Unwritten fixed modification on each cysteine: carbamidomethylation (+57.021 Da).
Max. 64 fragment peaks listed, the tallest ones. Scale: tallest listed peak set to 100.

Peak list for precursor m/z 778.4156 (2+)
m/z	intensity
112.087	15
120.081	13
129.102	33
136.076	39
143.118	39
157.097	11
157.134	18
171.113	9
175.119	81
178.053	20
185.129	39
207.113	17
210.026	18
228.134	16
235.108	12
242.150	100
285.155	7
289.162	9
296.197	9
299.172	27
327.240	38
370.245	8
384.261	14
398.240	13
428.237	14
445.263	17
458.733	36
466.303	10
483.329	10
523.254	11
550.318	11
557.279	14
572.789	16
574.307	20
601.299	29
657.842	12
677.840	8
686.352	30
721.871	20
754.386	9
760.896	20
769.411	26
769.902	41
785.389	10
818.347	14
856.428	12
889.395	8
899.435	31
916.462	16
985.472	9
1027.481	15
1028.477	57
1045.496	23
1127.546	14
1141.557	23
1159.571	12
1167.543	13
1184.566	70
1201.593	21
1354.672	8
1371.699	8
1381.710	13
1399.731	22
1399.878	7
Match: LAGIGVENVEENRR - secure, 99%
Modified residues: none
Error: +3.4 ppm
Backbone bonds with an ion: 10 of 13
Measured neutral mass: 1554.817 Da
Labelled peaks:
ion	m/z
b3	242.150
y1	175.119
y10-NH3	1184.566
y8-NH3	1028.477
precursor-NH3 2+	769.902
GI-CO internal	143.118
b2	185.129
y7 2+	458.733
GV-CO internal	129.102
y7-NH3	899.435
y12 2+	686.352
y10 2+	601.299
AGIG internal	299.172
precursor-H2O 2+	769.411
y8	1045.496
y10	1201.593
y4	574.307
y13 2+	721.871
a2	157.134
y3	445.263
y9 2+	572.789
y7	916.462
GIG internal	228.134
R-NH3 immonium	112.087
y4-NH3	557.279
y3-NH3	428.237
y9-NH3	1127.546
b13	1381.710
y11 2+	657.842
y8 2+	523.254
GV internal	157.097
y6-NH3	785.389
GI internal	171.113
y12-NH3 2+	677.840
y12-NH3	1354.672
y12	1371.699

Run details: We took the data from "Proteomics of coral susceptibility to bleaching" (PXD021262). Recorded for this sample: organism: Montipora capitata; material: coral tissue and skeletal matrix. enzyme=trypsin. The mass spectrometer used was Q Exactive, with HCD as the fragmentation method.